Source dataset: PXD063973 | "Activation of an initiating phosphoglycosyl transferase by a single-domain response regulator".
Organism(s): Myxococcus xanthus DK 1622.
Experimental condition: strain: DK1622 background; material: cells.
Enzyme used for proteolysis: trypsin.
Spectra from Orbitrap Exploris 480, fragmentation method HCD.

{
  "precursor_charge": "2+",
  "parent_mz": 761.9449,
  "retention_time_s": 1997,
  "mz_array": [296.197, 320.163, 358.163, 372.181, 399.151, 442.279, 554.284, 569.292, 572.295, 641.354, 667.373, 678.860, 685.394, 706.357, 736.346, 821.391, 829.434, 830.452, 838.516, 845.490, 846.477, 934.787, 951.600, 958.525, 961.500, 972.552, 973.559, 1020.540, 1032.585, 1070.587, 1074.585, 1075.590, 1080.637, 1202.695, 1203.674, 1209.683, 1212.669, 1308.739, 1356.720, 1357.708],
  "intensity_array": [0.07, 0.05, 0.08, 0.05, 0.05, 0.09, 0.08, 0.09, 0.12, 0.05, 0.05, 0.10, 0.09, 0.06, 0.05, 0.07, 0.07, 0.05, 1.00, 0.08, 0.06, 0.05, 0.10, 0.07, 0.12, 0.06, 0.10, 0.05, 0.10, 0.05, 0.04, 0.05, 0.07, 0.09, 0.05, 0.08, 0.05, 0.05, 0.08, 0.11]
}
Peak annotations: 838.516 y8 | 572.295 b5 | 951.600 y9 | 442.279 y4 | 358.163 int VEE | 554.284 b5-H2O | 1209.683 y11 | 296.197 b3-H2O | 1080.637 y10 | 1308.739 y12 | 667.373 b6-H2O
Candidate: LTVEEIPSLVPVAR, 0.90
PTMs: none
Chemical formula: C69H119N17O21
Monoisotopic mass: 1521.8766 Da
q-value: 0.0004
From protein: Xylulokinase (MXAN_2879, Q1D8D3)
Position in protein: 483-496
Taxon: Myxococcus xanthus
Measured neutral mass: 1521.875 Da